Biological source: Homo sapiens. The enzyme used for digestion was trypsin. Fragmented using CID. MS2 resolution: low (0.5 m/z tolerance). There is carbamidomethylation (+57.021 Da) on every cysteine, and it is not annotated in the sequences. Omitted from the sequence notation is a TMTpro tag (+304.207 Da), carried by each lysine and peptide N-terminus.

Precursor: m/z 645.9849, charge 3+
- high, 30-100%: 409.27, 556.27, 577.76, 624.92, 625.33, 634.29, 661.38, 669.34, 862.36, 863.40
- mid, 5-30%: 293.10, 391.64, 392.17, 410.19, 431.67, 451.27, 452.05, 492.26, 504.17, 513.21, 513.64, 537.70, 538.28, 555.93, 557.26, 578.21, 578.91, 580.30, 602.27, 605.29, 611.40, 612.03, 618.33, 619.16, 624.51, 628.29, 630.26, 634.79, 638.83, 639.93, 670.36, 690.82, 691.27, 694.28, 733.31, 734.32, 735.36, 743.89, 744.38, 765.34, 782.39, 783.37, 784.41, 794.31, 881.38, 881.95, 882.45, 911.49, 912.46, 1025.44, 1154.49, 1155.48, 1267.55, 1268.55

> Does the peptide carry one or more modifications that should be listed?
Yes, the peptide is modified: oxidation on M10.

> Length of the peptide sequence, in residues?
Peptide length = 13 residues.

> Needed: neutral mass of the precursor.
That works out to 1934.933 Da: (m/z − 1.00728) × 3.

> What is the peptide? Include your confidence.
SPEDEYELLM(+15.99)PHR - 99%

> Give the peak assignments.
y3 409.27
b5 862.36
y4 556.27
y5 669.34
b7(2+) 577.76
b8-18(2+) 625.33
b5 isotope 863.40
b8(2+) 634.29
b7 1154.49
y6 782.39
b6(2+) 513.21
b4 733.31
y4 isotope 557.26
b9(2+) 690.82
y3 isotope 410.19
b7 isotope 1155.48
y7 911.49
b3 618.33
b6 1025.44
y6 isotope 783.37
b12(2+) 881.38
b8 1267.55
y6(2+) 391.64
y8(2+) 537.70
b4 isotope 734.32
b6-18(2+) 504.17
b8 isotope 1268.55
b5(2+) 431.67
y9(2+) 602.27
y6-17 765.34